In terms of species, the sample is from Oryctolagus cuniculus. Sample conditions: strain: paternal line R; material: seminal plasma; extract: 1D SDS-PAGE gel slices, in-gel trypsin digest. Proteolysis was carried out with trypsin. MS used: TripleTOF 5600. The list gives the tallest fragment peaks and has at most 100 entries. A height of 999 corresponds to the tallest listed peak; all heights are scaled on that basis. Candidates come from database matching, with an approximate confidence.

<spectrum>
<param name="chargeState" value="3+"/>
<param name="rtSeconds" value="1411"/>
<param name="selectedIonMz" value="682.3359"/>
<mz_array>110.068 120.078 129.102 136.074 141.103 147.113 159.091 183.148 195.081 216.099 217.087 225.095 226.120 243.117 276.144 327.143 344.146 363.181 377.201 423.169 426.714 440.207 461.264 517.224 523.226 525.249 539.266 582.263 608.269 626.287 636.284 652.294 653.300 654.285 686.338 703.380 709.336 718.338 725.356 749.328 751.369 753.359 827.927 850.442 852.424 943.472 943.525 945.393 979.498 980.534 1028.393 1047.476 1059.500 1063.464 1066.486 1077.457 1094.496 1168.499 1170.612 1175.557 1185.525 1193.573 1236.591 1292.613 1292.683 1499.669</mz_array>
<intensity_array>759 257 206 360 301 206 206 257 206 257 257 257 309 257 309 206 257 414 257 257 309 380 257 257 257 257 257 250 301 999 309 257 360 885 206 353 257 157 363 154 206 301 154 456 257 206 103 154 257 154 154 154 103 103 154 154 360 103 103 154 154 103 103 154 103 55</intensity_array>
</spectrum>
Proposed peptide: TDDKGHVVVDEFQNTNVK
ID confidence: very strong
PTMs: none
Calculated mass: 2043.9861 Da
Bond coverage: 10 of 17
Protein match: glutathione-disulfide reductase (GSR, G1TD98)
Protein's organism: Oryctolagus cuniculus
Observed mass: 2043.986 Da
Identified fragments: 147.113 (y(1)), 461.264 (y(4)), 703.380 (y(6)), 850.442 (y(7)), 979.498 (y(8)), 1094.496 (y(9)), 1193.573 (y(10)), 517.224 (b(5)), 654.285 (b(6)), 753.359 (b(7)), 852.424 (b(8)), 426.714 (b(8)(2+)), 129.102 (y(1)-18), 686.338 (y(6)-17), 1175.557 (y(10)-18), 636.284 (b(6)-18), 525.249 (b(10)-17(2+)), 626.287 (a(6)), 725.356 (a(7)), 344.146 (int VDE), 120.078 (imm(F))